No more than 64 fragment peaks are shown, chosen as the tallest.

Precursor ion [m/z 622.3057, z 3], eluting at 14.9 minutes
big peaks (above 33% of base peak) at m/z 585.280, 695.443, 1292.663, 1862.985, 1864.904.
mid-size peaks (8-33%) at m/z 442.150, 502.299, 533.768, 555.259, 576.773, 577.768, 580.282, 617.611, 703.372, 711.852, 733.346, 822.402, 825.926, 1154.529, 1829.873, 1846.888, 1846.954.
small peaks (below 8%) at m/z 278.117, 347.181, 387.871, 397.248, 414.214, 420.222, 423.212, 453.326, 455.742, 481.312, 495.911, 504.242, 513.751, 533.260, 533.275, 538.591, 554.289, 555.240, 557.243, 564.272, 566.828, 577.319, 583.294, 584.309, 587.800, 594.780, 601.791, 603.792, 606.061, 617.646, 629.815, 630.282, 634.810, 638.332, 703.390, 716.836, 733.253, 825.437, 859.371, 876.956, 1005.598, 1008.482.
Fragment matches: 580.282 -> y4, 347.181 -> y5^2 +L, 822.402 -> y6 +E, 533.275 -> y8^2 +KD, 1292.663 -> y10 +QV, 703.372 -> y11^2 +L, 638.332 -> y10-17^2, 442.150 -> b4-18, 555.240 -> b5-18, 455.742 -> b8-18^2, 1154.529 -> b10-18, 577.768 -> b10-18^2, 634.810 -> b11-17^2, 1864.904 -> parent
Peptide matches:
#1 ESENLQVKDELYNQR, probability 0.90
Modified residues: none; Chemical formula: C78H125N23O30; Precursor mass error: -0.5 ppm; Cleavages seen: 6 of 14; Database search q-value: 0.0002; Neutral mass: 1863.895 Da

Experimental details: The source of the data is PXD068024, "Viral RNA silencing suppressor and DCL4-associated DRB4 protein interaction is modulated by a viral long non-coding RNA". organism=Nicotiana benthamiana. Conditions of this sample: material: leaf; treatment: TurboID-EYFP-p14 (bait); extract: streptavidin enrichment of biotinylated proteins; dose: 200 µM biotin; time: 40 h post-infiltration plus 6 h biotin; method: timsTOF Pro 2, DDA. Enzyme: trypsin.